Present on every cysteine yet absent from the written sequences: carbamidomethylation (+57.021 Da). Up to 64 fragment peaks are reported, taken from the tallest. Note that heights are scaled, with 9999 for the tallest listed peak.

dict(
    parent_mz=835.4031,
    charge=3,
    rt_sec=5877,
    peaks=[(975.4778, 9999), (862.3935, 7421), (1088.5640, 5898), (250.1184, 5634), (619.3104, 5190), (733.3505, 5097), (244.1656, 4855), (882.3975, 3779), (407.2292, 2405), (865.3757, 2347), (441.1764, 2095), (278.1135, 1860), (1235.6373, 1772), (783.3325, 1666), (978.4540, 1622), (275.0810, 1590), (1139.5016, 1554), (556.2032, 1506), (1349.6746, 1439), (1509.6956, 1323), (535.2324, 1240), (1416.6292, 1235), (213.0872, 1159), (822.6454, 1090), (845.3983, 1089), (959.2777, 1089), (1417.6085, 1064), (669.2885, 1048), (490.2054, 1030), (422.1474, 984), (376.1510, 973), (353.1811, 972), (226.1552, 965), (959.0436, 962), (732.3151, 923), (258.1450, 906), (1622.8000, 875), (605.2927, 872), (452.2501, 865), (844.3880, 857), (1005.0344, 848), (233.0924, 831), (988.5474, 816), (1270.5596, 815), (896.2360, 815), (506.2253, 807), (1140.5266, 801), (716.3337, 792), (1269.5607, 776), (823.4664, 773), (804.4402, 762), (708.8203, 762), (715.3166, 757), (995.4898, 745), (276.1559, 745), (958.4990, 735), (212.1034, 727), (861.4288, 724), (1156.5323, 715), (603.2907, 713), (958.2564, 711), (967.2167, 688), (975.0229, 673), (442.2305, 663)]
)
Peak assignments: 244.17 y2 +PK; 407.23 y3 +Y; 619.31 y5 +PD; 733.35 y6 +N; 862.39 y7 +E; 975.48 y8 +L; 1088.56 y9 +L; 1235.64 y10 +F; 1349.67 y11 +N; 1509.70 y12 +C; 1622.80 y13 +L; 861.43 y14^2+ +V; 278.11 b2 +NY; 441.18 b3 +Y; 556.20 b4 +D; 669.29 b5 +L; 783.33 b6 +N; 882.40 b7 +V; 995.49 b8 +L; 1269.56 b10 +CN; 1416.63 b11 +F; 226.16 y2-18; 716.33 y6-17; 844.39 y7-18; 865.38 b7-17; 978.45 b8-17; 250.12 a2; 212.10 internal-NP; 213.09 internal-PD; 275.08 internal-CN; 376.15 internal-PDY; 422.15 internal-CNF; 442.23 internal-DLNV; 506.23 internal-YDLN; 535.23 internal-LCNF; 1270.56 b10 isotope
Top candidate: NYYDLNVLCNFLLENPDYPK
ID confidence: secure
Modified residues: only the fixed ones | Elemental formula: C115H166N26O35S | Monoisotopic mass: 2503.1730 Da | From protein: E3 ubiquitin-protein ligase RNF216 (RNF216, Q9NWF9) | Measured neutral mass: 2503.187 Da

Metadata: Sample species: Homo sapiens. The sample: strain: U2OS; treatment: untreated; time: 0 h; extract: His10-SUMO-2 conjugate purification (denaturing). Proteins were subjected to digestion with trypsin. Dissociation method: HCD.